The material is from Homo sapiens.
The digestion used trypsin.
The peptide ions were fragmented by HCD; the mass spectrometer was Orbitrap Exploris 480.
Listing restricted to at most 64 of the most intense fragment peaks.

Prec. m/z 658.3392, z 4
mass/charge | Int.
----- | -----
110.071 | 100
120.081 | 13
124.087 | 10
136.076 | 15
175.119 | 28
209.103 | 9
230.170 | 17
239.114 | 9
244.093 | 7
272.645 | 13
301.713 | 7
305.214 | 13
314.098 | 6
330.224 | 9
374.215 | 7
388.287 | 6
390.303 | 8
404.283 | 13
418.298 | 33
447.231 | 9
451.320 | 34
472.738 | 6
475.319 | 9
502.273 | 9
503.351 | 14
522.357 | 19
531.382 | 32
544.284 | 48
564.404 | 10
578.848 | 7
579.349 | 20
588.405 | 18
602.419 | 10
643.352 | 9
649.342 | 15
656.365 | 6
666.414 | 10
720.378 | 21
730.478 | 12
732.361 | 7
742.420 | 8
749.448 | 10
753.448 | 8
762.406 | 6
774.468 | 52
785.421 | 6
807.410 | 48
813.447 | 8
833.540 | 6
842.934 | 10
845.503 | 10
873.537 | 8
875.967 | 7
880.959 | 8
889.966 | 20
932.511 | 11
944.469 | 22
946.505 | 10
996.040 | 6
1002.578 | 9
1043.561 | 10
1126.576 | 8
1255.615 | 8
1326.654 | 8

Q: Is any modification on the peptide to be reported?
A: Yes - a TMTpro tag on the N-terminus and oxidation on M12.

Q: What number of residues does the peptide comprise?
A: 21 amino acid residues.

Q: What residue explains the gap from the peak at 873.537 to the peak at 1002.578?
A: The step is 129.041; glutamate (E) has residue mass 129.043 and matches it.

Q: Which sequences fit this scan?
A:
1) [TMTpro]-ILAGDVETHAEM[Oxidation]VHSAFQAQR (firm)

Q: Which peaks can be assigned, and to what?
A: 110.071 -> Imm-H; 120.081 -> Imm-F; 175.119 -> y_1; 209.103 -> internal-HA; 239.114 -> internal-TH; 244.093 -> internal-AGD; 305.214 -> cleaved tag; 374.215 -> y_3; 390.303 -> a_1; 418.298 -> b_1; 472.738 -> y_8++; 502.273 -> y_4; 531.382 -> b_2; 602.419 -> b_3; 649.342 -> y_5; 656.365 -> b_10++; 720.378 -> y_6; 774.468 -> b_5; 807.410 -> y_7; 873.537 -> b_6; 944.469 -> y_8; 1002.578 -> b_7; 1126.576 -> y_10-CH4SO; 1255.615 -> y_11-CH4SO; 1326.654 -> y_12-CH4SO
Looks chimeric with: [TMTpro]-VVYSPVDGTRPSESIVVPGNTR, charge 4, m/z 659.11; its peaks: 447.231 -> y_4; 503.351 -> b_2; 544.284 -> y_5; 643.352 -> y_6; 666.414 -> b_3; 742.420 -> y_7; 753.448 -> b_4